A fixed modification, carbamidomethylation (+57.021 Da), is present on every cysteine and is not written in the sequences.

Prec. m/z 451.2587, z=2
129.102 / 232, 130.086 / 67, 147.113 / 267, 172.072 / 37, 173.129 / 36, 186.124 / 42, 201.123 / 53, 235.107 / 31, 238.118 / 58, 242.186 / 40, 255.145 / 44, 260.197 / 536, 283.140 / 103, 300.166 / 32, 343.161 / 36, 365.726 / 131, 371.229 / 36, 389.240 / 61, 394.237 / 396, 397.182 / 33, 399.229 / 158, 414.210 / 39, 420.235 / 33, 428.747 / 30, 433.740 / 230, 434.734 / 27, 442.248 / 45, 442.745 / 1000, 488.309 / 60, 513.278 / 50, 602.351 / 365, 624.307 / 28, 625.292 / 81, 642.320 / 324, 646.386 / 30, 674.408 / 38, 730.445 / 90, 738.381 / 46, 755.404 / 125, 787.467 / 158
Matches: {"NGKNVELK": "99%"}
Modifications: none
Mass error: -0.0 ppm
Precursor neutral mass: 900.503 Da
Stretches of unproven order: none
Marked peaks: 147.113 (y1 +K), 260.197 (y2 +L), 389.240 (y3 +E), 488.309 (y4 +V), 602.351 (y5 +N), 730.445 (y6 +K), 365.726 (y6^2), 787.467 (y7 +G), 394.237 (y7^2), 172.072 (b2 +NG), 300.166 (b3 +K), 414.210 (b4 +N), 513.278 (b5 +V), 642.320 (b6 +E), 755.404 (b7 +L), 129.102 (y1-H2O), 130.086 (y1-NH3), 242.186 (y2-H2O), 371.229 (y3-H2O), 283.140 (b3-NH3), 397.182 (b4-NH3), 624.307 (b6-H2O), 625.292 (b6-NH3), 738.381 (b7-NH3), 442.248 (prec-H2O^2), 442.745 (prec-NH3^2), 186.124 (internal GK), 343.161 (internal NVE)

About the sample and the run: Spectra were acquired by HCD fragmentation. Material: synthetic peptides.